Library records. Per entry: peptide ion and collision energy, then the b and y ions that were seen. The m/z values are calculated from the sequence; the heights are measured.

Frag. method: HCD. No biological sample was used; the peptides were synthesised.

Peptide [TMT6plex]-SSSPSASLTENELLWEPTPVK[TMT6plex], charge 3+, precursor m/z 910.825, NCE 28
m/z:286.702 | ab:14 | assignment:y3++
m/z:376.276 | ab:14 | assignment:y1
m/z:385.752 | ab:10 | assignment:y5++
m/z:491.266 | ab:6 | assignment:b3
m/z:572.397 | ab:30 | assignment:y3
m/z:673.445 | ab:4 | assignment:y4
m/z:675.351 | ab:4 | assignment:b5
m/z:746.388 | ab:8 | assignment:b6
m/z:770.497 | ab:100 | assignment:y5
m/z:833.420 | ab:6 | assignment:b7
m/z:899.540 | ab:20 | assignment:y6
m/z:946.504 | ab:16 | assignment:b8
m/z:1047.552 | ab:9 | assignment:b9
m/z:1085.619 | ab:21 | assignment:y7
m/z:1176.595 | ab:10 | assignment:b10
m/z:1198.703 | ab:5 | assignment:y8
m/z:1419.680 | ab:8 | assignment:b12
m/z:1532.764 | ab:8 | assignment:b13
m/z:1645.848 | ab:8 | assignment:b14

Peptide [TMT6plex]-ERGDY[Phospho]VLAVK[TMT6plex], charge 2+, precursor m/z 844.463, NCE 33
m/z:359.213 | ab:8 | assignment:b1
m/z:376.276 | ab:100 | assignment:y1
m/z:475.344 | ab:38 | assignment:y2
m/z:515.234 | ab:2 | assignment:b6++
m/z:515.314 | ab:23 | assignment:b2
m/z:546.381 | ab:19 | assignment:y3
m/z:571.776 | ab:2 | assignment:b7++
m/z:572.335 | ab:4 | assignment:b3
m/z:607.294 | ab:4 | assignment:b8++
m/z:656.829 | ab:2 | assignment:b9++
m/z:659.465 | ab:8 | assignment:y4
m/z:665.360 | ab:19 | assignment:y9++
m/z:687.362 | ab:34 | assignment:b4
m/z:758.534 | ab:3 | assignment:y5
m/z:930.392 | ab:1 | assignment:b5
m/z:1001.563 | ab:12 | assignment:y6
m/z:1029.460 | ab:3 | assignment:b6
m/z:1116.590 | ab:2 | assignment:y7
m/z:1142.544 | ab:4 | assignment:b7
m/z:1173.612 | ab:10 | assignment:y8
m/z:1213.582 | ab:8 | assignment:b8
m/z:1312.650 | ab:11 | assignment:b9

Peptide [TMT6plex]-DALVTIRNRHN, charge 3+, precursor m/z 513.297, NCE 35
m/z:133.061 | ab:40 | assignment:y1
m/z:270.120 | ab:27 | assignment:y2
m/z:345.197 | ab:47 | assignment:b1
m/z:348.686 | ab:3 | assignment:y5++
m/z:405.228 | ab:3 | assignment:y6++
m/z:416.234 | ab:37 | assignment:b2
m/z:426.221 | ab:4 | assignment:y3
m/z:499.813 | ab:18 | assignment:b7++
m/z:529.318 | ab:100 | assignment:b3
m/z:540.264 | ab:10 | assignment:y4
m/z:556.835 | ab:14 | assignment:b8++
m/z:597.347 | ab:29 | assignment:y10++
m/z:628.387 | ab:40 | assignment:b4
m/z:634.885 | ab:88 | assignment:b9++
m/z:703.415 | ab:5 | assignment:b10++
m/z:729.434 | ab:16 | assignment:b5

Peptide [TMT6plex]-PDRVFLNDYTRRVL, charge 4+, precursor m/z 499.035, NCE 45
m/z:132.102 | ab:40 | assignment:y1
m/z:231.170 | ab:20 | assignment:y2
m/z:299.679 | ab:64 | assignment:b3++
m/z:349.213 | ab:27 | assignment:b4++
m/z:387.271 | ab:24 | assignment:y3
m/z:404.245 | ab:78 | assignment:y6++
m/z:422.748 | ab:64 | assignment:b5++
m/z:442.250 | ab:100 | assignment:b2
m/z:479.290 | ab:33 | assignment:b6++
m/z:518.780 | ab:42 | assignment:y8++
m/z:536.311 | ab:69 | assignment:b7++
m/z:575.322 | ab:29 | assignment:y9++
m/z:593.825 | ab:82 | assignment:b8++
m/z:648.857 | ab:24 | assignment:y10++

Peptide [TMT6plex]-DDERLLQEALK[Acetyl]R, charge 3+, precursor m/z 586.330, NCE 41
m/z:175.119 | ab:80 | assignment:y1
m/z:373.188 | ab:26 | assignment:b4++
m/z:429.730 | ab:4 | assignment:b5++
m/z:458.309 | ab:11 | assignment:y3
m/z:460.224 | ab:99 | assignment:b2
m/z:486.272 | ab:10 | assignment:b6++
m/z:529.346 | ab:40 | assignment:y4
m/z:550.301 | ab:14 | assignment:b7++
m/z:584.862 | ab:21 | assignment:y9++
m/z:589.267 | ab:22 | assignment:b3
m/z:614.822 | ab:58 | assignment:b8++
m/z:649.383 | ab:100 | assignment:y10++
m/z:650.341 | ab:56 | assignment:b9++
m/z:658.388 | ab:35 | assignment:y5
m/z:706.883 | ab:41 | assignment:b10++
m/z:786.447 | ab:40 | assignment:y6
m/z:791.936 | ab:9 | assignment:b11++
m/z:899.531 | ab:26 | assignment:y7
m/z:971.536 | ab:3 | assignment:b6
m/z:1012.615 | ab:18 | assignment:y8
m/z:1228.637 | ab:3 | assignment:b8

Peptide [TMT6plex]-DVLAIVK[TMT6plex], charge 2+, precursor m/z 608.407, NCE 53
m/z:345.197 | ab:100 | assignment:b1
m/z:376.276 | ab:22 | assignment:y1
m/z:444.266 | ab:24 | assignment:b2
m/z:475.344 | ab:11 | assignment:y2
m/z:557.350 | ab:18 | assignment:b3
m/z:588.428 | ab:3 | assignment:y3
m/z:628.387 | ab:14 | assignment:b4
m/z:659.465 | ab:2 | assignment:y4
m/z:741.471 | ab:2 | assignment:b5

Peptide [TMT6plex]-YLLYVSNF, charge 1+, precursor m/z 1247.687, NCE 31
m/z:393.234 | ab:37 | assignment:b1
m/z:506.318 | ab:67 | assignment:b2
m/z:619.402 | ab:100 | assignment:b3
m/z:782.465 | ab:97 | assignment:b4
m/z:881.533 | ab:49 | assignment:b5
m/z:968.565 | ab:17 | assignment:b6
m/z:1082.608 | ab:9 | assignment:b7

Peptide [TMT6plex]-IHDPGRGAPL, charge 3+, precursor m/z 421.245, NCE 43
m/z:132.102 | ab:1 | assignment:y1
m/z:229.155 | ab:27 | assignment:y2
m/z:240.660 | ab:29 | assignment:b2++
m/z:298.174 | ab:12 | assignment:b3++
m/z:334.198 | ab:1 | assignment:y7++
m/z:343.254 | ab:100 | assignment:b1
m/z:453.261 | ab:2 | assignment:b6++
m/z:480.313 | ab:14 | assignment:b2
m/z:481.772 | ab:5 | assignment:b7++
m/z:513.314 | ab:2 | assignment:y5
m/z:517.291 | ab:2 | assignment:b8++
m/z:570.336 | ab:8 | assignment:y6
m/z:595.340 | ab:43 | assignment:b3
m/z:667.389 | ab:28 | assignment:y7